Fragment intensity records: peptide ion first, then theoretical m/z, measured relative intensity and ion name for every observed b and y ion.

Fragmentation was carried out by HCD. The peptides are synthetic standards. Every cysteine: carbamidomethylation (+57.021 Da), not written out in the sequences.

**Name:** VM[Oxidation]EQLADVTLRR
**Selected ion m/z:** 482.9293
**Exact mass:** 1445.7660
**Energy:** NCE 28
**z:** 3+
#Peak m/z | height (%) | label
175.119 | 3 | y1
247.111 | 8 | b2
322.714 | 14 | y5^2
376.154 | 2 | b3
380.227 | 2 | y6^2
415.746 | 6 | y7^2
472.288 | 11 | y8^2
504.212 | 1 | b4
536.317 | 17 | y9^2
600.838 | 100 | y10^2
644.420 | 3 | y5
674.356 | 39 | y11^2

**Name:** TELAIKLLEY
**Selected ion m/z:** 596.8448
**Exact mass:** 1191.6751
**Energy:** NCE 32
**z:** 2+
#Peak m/z | height (%) | label
182.081 | 33 | y1
231.098 | 100 | b2
311.124 | 4 | y2
344.182 | 26 | b3
415.219 | 21 | b4
424.208 | 3 | y3
528.303 | 7 | b5
537.292 | 2 | y4
665.387 | 25 | y5
769.482 | 9 | b7
778.471 | 21 | y6
849.508 | 24 | y7
882.566 | 8 | b8
962.592 | 20 | y8
1011.608 | 5 | b9

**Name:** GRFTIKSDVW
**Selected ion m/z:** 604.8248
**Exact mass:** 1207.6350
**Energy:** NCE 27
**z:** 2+
#Peak m/z | height (%) | label
205.097 | 31 | y1
214.130 | 4 | b2
304.166 | 18 | y2
352.216 | 3 | b6^2
361.198 | 2 | b3
395.732 | 8 | b7^2
453.246 | 64 | b8^2
462.246 | 6 | b4
502.780 | 100 | b9^2
506.225 | 3 | y4
575.330 | 48 | b5
634.320 | 6 | y5
703.425 | 38 | b6
790.457 | 8 | b7
905.484 | 38 | b8
995.520 | 3 | y8
1004.552 | 25 | b9

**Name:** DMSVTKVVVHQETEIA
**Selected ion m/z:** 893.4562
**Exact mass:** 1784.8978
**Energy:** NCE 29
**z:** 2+
#Peak m/z | height (%) | label
203.139 | 8 | y2
247.075 | 9 | b2
334.107 | 18 | b3
433.175 | 5 | b4
534.223 | 8 | b5
612.824 | 17 | b11^2
677.345 | 30 | b12^2
727.869 | 22 | b13^2
761.386 | 18 | b7
792.390 | 100 | b14^2
827.389 | 21 | y7
835.943 | 12 | y15^2
848.932 | 48 | b15^2
860.455 | 20 | b8
926.458 | 7 | y8
959.523 | 14 | b9
1025.526 | 8 | y9
1096.582 | 9 | b10
1124.595 | 7 | y10
1353.737 | 7 | y12

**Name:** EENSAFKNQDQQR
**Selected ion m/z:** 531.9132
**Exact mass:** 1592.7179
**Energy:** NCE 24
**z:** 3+
#Peak m/z | height (%) | label
175.119 | 5 | y1
259.092 | 12 | b2
303.178 | 4 | y2
394.686 | 6 | y6^2
431.236 | 12 | y3
458.733 | 21 | y7^2
532.268 | 100 | y8^2
546.263 | 15 | y4
567.786 | 50 | y9^2
611.302 | 49 | y10^2
668.324 | 57 | y11^2
674.322 | 6 | y5
732.845 | 6 | y12^2
788.365 | 7 | y6

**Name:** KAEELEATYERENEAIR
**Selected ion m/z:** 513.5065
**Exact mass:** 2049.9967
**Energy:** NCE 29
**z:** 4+
#Peak m/z | height (%) | label
175.119 | 7 | y1
200.139 | 1 | b2
288.203 | 3 | y2
329.182 | 3 | b3
350.679 | 4 | b6^2
359.240 | 8 | y3
393.863 | 3 | y9^3
427.546 | 6 | y10^3
436.722 | 3 | b8^2
444.238 | 10 | y7^2
458.225 | 27 | b4
508.760 | 45 | y8^2
571.309 | 39 | b5
590.291 | 100 | y9^2
640.815 | 87 | y10^2
676.334 | 84 | y11^2
700.351 | 32 | b6
731.368 | 1 | y6
740.855 | 18 | y12^2
771.388 | 15 | b7
872.436 | 3 | b8

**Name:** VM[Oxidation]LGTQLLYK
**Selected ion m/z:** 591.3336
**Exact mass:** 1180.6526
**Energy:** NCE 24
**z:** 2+
#Peak m/z | height (%) | label
147.113 | 8 | y1
247.111 | 81 | b2
310.176 | 16 | y2
360.195 | 19 | b3
417.217 | 3 | b4
423.260 | 6 | y3
468.282 | 1 | y8^2
518.264 | 2 | b5
536.344 | 4 | y4
541.799 | 37 | y9^2
646.323 | 2 | b6
664.403 | 4 | y5
759.407 | 3 | b7
765.451 | 9 | y6
822.472 | 50 | y7
872.491 | 5 | b8
935.556 | 100 | y8
1035.554 | 2 | b9
1082.591 | 5 | y9